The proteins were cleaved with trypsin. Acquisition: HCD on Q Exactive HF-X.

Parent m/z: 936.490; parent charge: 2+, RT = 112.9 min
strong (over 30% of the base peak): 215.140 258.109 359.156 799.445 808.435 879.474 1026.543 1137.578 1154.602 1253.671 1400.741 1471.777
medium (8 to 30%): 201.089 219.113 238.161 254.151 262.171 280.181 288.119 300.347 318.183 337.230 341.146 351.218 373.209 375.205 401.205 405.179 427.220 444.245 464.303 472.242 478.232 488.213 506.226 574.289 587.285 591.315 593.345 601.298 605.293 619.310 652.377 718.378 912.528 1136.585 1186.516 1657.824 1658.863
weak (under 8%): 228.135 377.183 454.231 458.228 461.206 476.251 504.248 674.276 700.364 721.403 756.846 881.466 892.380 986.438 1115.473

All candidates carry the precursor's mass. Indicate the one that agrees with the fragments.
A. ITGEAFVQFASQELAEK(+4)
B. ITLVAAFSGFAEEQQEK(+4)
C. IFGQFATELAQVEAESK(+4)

Candidate A, ITGEAFVQFASQELAEK(+4). Match counts for b and y ions: 17 for A, 3 for B and 1 for C.

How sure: 99%
Assignments:
- 201.089: internal EA
- 215.140: b2
- 219.113: internal AF
- 228.135: internal VQ
- 254.151: b3-H2O
- 258.109: internal QE
- 262.171: y2-H2O
- 280.181: y2
- 288.119: internal TGE
- 318.183: internal AFV
- 351.218: y3
- 359.156: internal TGEA
- 373.209: a4
- 375.205: internal FVQ
- 401.205: b4
- 405.179: internal GEAF
- 444.245: a5
- 454.231: b5-H2O
- 458.228: internal SQEL
- 464.303: y4
- 472.242: b5
- 591.315: a6
- 593.345: y5
- 601.298: b6-H2O
- 619.310: b6
- 700.364: b7-H2O
- 718.378: b7
- 721.403: y6
- 808.435: y7
- 879.474: y8
- 1026.543: y9
- 1136.585: y10-H2O
- 1137.578: y10-NH3
- 1154.602: y10
- 1253.671: y11
- 1400.741: y12
- 1471.777: y13